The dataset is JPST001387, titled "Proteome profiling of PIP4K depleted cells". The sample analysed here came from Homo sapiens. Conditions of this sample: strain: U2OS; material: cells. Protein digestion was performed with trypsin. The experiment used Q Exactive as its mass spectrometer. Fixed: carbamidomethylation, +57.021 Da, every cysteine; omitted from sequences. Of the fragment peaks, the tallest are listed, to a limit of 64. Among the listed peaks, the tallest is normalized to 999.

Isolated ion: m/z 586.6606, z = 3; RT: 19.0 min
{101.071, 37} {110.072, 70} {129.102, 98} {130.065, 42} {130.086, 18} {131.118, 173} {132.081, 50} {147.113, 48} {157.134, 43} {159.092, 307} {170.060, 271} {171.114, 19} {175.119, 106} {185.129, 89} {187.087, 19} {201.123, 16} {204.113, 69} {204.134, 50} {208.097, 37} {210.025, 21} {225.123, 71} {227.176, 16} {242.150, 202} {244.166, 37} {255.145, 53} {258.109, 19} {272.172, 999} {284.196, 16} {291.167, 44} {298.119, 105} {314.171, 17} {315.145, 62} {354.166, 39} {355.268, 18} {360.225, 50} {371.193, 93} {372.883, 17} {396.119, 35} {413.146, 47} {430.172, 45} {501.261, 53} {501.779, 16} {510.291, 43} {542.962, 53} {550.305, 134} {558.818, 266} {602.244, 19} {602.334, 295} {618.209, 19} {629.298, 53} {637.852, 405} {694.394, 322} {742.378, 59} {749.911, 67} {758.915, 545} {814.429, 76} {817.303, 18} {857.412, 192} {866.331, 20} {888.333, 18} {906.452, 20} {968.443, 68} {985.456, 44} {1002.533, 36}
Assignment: LQELASPPAGRPTPAPR
How sure: 0.99
Modifications: none
Chemical formula: C77H128N24O23
Monoisotopic mass: 1756.9584 Da
Bonds covered: 8 of 16
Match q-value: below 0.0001
From protein: MICAL-like protein 1 (MICALL1, Q8N3F8)
Assignments:
{101.071, 37}(imm(Q)) {110.072, 70}(unassigned) {129.102, 98}(unassigned) {130.065, 42}(unassigned) {130.086, 18}(unassigned) {131.118, 173}(unassigned) {132.081, 50}(unassigned) {147.113, 48}(unassigned) {157.134, 43}(int. LA-CO) {159.092, 307}(unassigned) {170.060, 271}(unassigned) {171.114, 19}(unassigned) {175.119, 106}(y1) {185.129, 89}(int. LA) {187.087, 19}(unassigned) {201.123, 16}(unassigned) {204.113, 69}(unassigned) {204.134, 50}(unassigned) {208.097, 37}(unassigned) {210.025, 21}(unassigned) {225.123, 71}(b2-NH3) {227.176, 16}(unassigned) {242.150, 202}(b2) {244.166, 37}(unassigned) {255.145, 53}(y2-NH3) {258.109, 19}(int. QE) {272.172, 999}(y2) {284.196, 16}(unassigned) {291.167, 44}(unassigned) {298.119, 105}(unassigned) {314.171, 17}(int. ELA) {315.145, 62}(unassigned) {354.166, 39}(b3-NH3) {355.268, 18}(unassigned) {360.225, 50}(unassigned) {371.193, 93}(b3) {372.883, 17}(unassigned) {396.119, 35}(unassigned) {413.146, 47}(unassigned) {430.172, 45}(unassigned) {501.261, 53}(unassigned) {501.779, 16}(y10-NH3²⁺) {510.291, 43}(y10²⁺) {542.962, 53}(unassigned) {550.305, 134}(y11-NH3²⁺) {558.818, 266}(y11²⁺) {602.244, 19}(unassigned) {602.334, 295}(y12²⁺) {618.209, 19}(unassigned) {629.298, 53}(unassigned) {637.852, 405}(y13²⁺) {694.394, 322}(y14²⁺) {742.378, 59}(unassigned) {749.911, 67}(y15-H2O²⁺) {758.915, 545}(y15²⁺) {814.429, 76}(y16-NH3²⁺) {817.303, 18}(unassigned) {857.412, 192}(unassigned) {866.331, 20}(unassigned) {888.333, 18}(unassigned) {906.452, 20}(unassigned) {968.443, 68}(unassigned) {985.456, 44}(unassigned) {1002.533, 36}(unassigned)